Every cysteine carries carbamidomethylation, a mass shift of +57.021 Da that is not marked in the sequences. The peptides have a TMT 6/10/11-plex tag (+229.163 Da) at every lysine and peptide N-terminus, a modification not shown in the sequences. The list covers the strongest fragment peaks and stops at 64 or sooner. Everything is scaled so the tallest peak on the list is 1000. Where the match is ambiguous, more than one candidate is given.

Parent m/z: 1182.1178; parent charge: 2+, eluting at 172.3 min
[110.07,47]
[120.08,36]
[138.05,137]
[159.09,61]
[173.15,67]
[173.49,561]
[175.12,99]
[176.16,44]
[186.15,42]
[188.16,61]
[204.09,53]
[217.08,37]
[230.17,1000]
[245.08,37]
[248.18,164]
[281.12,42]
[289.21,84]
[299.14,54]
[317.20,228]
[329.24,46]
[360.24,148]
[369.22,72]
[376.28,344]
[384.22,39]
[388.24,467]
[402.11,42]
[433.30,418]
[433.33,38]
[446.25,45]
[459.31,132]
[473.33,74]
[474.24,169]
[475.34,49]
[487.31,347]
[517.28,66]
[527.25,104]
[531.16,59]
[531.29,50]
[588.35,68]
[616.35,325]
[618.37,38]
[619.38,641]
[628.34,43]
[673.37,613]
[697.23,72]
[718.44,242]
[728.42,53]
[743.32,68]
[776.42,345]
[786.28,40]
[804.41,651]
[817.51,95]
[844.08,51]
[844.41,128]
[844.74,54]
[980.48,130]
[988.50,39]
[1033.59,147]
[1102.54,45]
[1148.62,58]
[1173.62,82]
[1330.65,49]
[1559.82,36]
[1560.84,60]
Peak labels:
- y1, 376.28
- y2, 433.30
- y3, 619.38
- y4, 718.44
- y5, 817.51
- y7, 1033.59
- y8, 1148.62
- y12, 1559.82
- b1, 317.20
- b2, 388.24
- b3, 487.31
- b4, 616.35
- b5, 673.37
- b6, 804.41
- b8, 988.50
- b9, 1102.54
- b11, 1330.65
- a1, 289.21
- a2, 360.24
- a3, 459.31
- a4, 588.35
- a6, 776.42
- int SE, 217.08
- int PSN-H2O, 281.12
- int PSN, 299.14
- int PSNLD, 527.25
- immonium W, 159.09
- cleaved tag, 230.17
What it could be:
* SAVEGMPSNLDSEVVWGK, probability 99%
Molecular formula: C98[13C]8H169N23[15N]2O33S | Monoisotopic mass: 2362.2244 Da | Intensity explained: 70% | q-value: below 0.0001 | Measured neutral mass: 2362.221 Da

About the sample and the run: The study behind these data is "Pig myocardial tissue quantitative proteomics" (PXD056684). This one is from Sus scrofa domesticus. Sample conditions: strain: Large White; material: myocardial tissue. Digested with trypsin. Tandem mass spectra were obtained on Orbitrap Fusion by means of HCD fragmentation.